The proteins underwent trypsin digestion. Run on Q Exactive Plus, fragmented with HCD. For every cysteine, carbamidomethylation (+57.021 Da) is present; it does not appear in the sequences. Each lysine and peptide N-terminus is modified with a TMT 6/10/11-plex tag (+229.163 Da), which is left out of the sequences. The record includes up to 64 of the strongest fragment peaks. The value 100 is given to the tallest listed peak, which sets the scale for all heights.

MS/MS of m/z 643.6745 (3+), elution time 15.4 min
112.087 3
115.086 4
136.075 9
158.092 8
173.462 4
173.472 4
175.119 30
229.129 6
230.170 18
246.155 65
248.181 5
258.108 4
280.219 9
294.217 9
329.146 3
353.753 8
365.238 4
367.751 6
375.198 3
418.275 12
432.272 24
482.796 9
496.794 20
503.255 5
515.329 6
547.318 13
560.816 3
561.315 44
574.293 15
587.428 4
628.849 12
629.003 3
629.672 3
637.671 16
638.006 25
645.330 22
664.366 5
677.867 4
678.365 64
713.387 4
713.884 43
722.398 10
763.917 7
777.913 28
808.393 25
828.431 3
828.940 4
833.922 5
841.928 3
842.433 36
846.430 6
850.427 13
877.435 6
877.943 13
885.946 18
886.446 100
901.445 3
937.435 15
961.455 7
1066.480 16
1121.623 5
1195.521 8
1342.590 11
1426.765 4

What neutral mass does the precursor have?
Mass (neutral) 1928.002 Da, computed as (m/z − 1.00728) × 3.

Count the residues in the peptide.
It has 12 residues.

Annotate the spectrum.
175.12 [y(1)], 246.16 [y(2)], 375.20 [y(3)], 503.26 [y(4)], 574.29 [y(5)], 645.33 [y(6)], 808.39 [y(7)], 937.44 [y(8)], 1066.48 [y(9)], 1195.52 [y(10)], 1342.59 [y(11)], 587.43 [b(1)], 294.22 [b(1)^2+], 367.75 [b(2)^2+], 432.27 [b(3)^2+], 496.79 [b(4)^2+], 1121.62 [b(5)], 561.32 [b(5)^2+], 678.37 [b(7)^2+], 1426.77 [b(8)], 713.88 [b(8)^2+], 777.91 [b(9)^2+], 842.43 [b(10)^2+], 158.09 [y(1)-17], 229.13 [y(2)-17], 833.92 [b(10)-17^2+], 637.67 [p-18^3+], 258.11 [int. QE], 329.15 [int. AQE], 112.09 [immonium R-17], 136.08 [immonium Y], 230.17 [cleaved tag], 638.01 [p-18^3+ isotope]

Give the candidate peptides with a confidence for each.
KFEEEYAAQEAR (confidence 99%)

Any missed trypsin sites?
The enzyme failed to cut after K1, giving a count of 1.

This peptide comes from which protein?
ubiquitinyl hydrolase 1 (CTHT_0061210, G0SF90, Chaetomium thermophilum), residues 597 to 608.

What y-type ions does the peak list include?
y1, y2, y3, y4, y5, y6, y7, y8, y9, y10 and y11.

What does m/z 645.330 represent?
For m/z 645.330, the assignment is y(6): the last 6 residues (AAQEAR), charge 1+.